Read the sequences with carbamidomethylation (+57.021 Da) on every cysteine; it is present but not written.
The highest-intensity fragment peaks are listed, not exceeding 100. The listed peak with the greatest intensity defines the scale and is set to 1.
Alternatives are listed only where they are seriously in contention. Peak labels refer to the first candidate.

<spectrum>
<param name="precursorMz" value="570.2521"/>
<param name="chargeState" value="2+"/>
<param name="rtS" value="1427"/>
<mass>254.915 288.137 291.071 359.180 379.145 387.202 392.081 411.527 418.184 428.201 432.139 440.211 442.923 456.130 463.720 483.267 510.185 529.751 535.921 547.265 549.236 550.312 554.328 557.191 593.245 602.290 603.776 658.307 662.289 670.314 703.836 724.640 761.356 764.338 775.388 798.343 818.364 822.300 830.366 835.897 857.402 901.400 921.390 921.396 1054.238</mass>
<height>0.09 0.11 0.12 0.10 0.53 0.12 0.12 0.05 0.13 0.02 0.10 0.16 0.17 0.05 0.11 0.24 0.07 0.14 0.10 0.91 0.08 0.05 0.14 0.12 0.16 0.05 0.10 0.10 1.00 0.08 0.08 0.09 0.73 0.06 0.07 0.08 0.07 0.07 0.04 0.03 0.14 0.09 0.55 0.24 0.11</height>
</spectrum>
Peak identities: 547.265 [y5], 662.289 [y6 +D], 761.356 [y7 +V], 921.390 [y8 +C], 379.145 [b3 +AFC], 593.245 [b5 +VD], 818.364 [b8 +PGA], 483.267 [y5-CH4SO]
Proposed peptides:
- AFCVDPGAM(ox)R	0.99
PTMs: oxidation on M9
Formula: C47H74N14O15S2
Calculated mass: 1138.4900 Da
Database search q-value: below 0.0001
From protein: Short chain dehydrogenase (CCNA_01728, A0A0H3C836)
Organism: Caulobacter vibrioides
Measured neutral mass: 1138.490 Da

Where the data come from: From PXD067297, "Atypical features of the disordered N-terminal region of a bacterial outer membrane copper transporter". The sample was prepared from Caulobacter vibrioides NA1000. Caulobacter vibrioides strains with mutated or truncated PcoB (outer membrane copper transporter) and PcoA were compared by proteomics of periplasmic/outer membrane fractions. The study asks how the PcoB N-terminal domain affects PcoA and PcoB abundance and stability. Conditions of this sample: strain: NA1000; medium: PYE. The proteins underwent trypsin digestion. MS instrument: timsTOF Pro.